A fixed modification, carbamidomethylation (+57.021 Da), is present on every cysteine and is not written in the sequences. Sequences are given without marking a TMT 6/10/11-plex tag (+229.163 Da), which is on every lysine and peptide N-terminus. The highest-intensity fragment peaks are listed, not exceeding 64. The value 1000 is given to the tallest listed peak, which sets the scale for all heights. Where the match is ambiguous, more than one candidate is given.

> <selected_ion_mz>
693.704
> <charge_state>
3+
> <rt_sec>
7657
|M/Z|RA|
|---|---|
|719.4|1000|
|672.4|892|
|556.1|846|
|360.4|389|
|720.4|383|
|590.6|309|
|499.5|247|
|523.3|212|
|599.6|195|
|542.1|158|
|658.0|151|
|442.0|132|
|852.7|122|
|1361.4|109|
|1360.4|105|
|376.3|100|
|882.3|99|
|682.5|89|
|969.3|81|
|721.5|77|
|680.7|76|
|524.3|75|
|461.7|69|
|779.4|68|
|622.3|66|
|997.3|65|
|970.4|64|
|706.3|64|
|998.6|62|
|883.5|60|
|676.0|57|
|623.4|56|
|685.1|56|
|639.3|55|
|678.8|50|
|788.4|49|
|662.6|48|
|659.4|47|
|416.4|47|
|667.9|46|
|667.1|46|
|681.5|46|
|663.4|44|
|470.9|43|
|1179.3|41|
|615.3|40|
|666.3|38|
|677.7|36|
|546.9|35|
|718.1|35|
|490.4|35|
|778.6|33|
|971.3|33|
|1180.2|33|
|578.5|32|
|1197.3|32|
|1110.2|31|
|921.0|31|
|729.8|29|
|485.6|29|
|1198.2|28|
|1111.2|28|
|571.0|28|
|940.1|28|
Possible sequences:
  SGGFQSM[+15.9949]GLSYPVFK | 99%
Formula: C90[13C]8H149N19[15N]2O26S | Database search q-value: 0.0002 | Protein: ATP-dependent RNA helicase DDX54 (DDX54, Q8TDD1) | Protein positions: 95-109 | Organism: Homo sapiens | Precursor neutral mass: 2078.090 Da | Stretches of unproven order: S1-Q5, S6-G8
Assigned peaks: 360.4 -> y4(2+), 376.3 -> y1, 442.0 -> y5(2+), 499.5 -> b8(2+), 523.3 -> y2, 524.3 -> y2 13C, 542.1 -> y7(2+), 556.1 -> b9(2+), 590.6 -> b10-H2O(2+), 599.6 -> b10(2+), 622.3 -> y3, 680.7 -> b11(2+), 706.3 -> b5, 719.4 -> y4, 720.4 -> y4 13C, 852.7 -> b14(2+), 882.3 -> y5, 883.5 -> y5 13C, 969.3 -> y6, 970.4 -> y6 13C, 997.3 -> b8, 1197.3 -> b10, 1198.2 -> b10 13C, 1360.4 -> b11, 1361.4 -> b11 13C

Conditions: Source species: Homo sapiens. The peptides result from digestion with trypsin. Spectra were acquired by CID fragmentation; the instrument was Orbitrap Fusion. Expect fragment mass errors of up to 0.5 m/z.